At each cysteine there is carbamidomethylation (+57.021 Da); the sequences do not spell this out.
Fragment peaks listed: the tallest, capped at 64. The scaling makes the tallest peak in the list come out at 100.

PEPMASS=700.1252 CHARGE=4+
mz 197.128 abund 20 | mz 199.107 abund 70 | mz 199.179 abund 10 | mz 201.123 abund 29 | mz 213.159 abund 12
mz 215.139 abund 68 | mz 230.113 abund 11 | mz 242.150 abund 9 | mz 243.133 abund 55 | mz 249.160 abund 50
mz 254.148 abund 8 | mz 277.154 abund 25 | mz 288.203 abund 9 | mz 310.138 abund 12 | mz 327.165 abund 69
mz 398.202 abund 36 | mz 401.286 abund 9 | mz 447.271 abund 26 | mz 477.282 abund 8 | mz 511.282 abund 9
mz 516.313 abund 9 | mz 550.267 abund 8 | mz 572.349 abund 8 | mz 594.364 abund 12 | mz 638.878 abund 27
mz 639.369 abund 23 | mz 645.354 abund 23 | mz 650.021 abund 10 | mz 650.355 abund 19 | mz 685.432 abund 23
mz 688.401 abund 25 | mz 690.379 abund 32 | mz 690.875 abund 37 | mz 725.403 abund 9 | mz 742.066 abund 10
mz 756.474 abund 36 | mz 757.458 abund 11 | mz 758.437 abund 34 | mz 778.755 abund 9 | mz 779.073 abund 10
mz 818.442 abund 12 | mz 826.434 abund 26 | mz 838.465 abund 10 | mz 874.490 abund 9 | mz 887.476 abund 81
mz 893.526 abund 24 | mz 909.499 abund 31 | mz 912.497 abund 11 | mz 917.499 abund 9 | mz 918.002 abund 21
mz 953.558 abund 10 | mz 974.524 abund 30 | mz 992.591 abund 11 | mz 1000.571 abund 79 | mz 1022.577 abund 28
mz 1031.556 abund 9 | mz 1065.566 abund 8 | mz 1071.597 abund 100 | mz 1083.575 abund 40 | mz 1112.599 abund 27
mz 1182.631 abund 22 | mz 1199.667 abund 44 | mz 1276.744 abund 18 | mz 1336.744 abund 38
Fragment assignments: 572.35 -> y5; 685.43 -> y6; 756.47 -> y7; 893.53 -> y8; 447.27 -> y8++; 992.59 -> y9; 1276.74 -> y13; 638.88 -> y13++; 688.40 -> y14++; 917.50 -> y18++; 974.52 -> y19++; 650.02 -> y19+++; 1112.60 -> y21++; 742.07 -> y21+++; 818.44 -> y23+++; 243.13 -> b2; 215.14 -> a2; 650.36 -> y19+++ isotope; 918.00 -> y18++ isotope
Candidate: LETTQYLNSFSHVGAGVVHAINAIVR selected as M+1 (0.90)
Theoretical neutral mass: 2795.4719 Da; Matched intensity: 28%; Taxon: Homo sapiens; Neutral mass: 2796.472 Da (M+1 peak); Residues whose order the peaks leave open: L1-E2, T4-Q5, Y6-L7, S9-H12, G14-V17, N22-R26

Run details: The sample analysed here came from Homo sapiens. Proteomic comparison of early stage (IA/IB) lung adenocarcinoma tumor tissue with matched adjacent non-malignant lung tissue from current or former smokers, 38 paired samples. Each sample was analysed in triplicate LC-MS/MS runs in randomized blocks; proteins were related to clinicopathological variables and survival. The sample: material: lung tissue; clinical group: lung adenocarcinoma tumor; method: nanoLC-MS/MS, Q Exactive Plus, data-dependent, label-free. MS/MS fragmentation: HCD.